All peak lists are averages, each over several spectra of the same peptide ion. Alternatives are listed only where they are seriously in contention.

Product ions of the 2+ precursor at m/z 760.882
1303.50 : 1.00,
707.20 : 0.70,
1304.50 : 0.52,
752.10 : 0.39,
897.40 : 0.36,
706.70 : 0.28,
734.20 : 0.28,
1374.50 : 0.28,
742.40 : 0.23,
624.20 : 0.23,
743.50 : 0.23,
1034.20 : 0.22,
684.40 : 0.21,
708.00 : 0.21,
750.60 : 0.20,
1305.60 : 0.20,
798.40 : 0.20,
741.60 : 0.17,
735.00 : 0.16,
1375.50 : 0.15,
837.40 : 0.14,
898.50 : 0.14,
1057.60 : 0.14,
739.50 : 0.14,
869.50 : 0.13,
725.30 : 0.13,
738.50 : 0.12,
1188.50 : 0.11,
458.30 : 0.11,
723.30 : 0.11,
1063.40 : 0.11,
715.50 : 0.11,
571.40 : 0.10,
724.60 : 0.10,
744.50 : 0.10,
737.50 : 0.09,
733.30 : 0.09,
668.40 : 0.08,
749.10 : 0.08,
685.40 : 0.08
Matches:
1. ARTELLNVC[Carbamidomethyl]MDAK (confidence 99%)
Cleavages seen: 10 of 12
Peak labels: b4 at 458.30; b5 at 571.40; y5 at 624.20; b6 at 684.40; b6 13C at 685.40; y6 at 723.30; y12 2+ at 725.30; parent-H2O 2+ at 752.10; b7 at 798.40; y7 at 837.40; a8 at 869.50; b8 at 897.40; b8 13C at 898.50; b9 at 1057.60; y9 at 1063.40; b10 at 1188.50; b11 at 1303.50; b11 13C at 1304.50; b12 at 1374.50; b12 13C at 1375.50

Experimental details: Biological source: Rattus norvegicus. The spectra were recorded with CID fragmentation. Fragment tolerance: 0.5 m/z.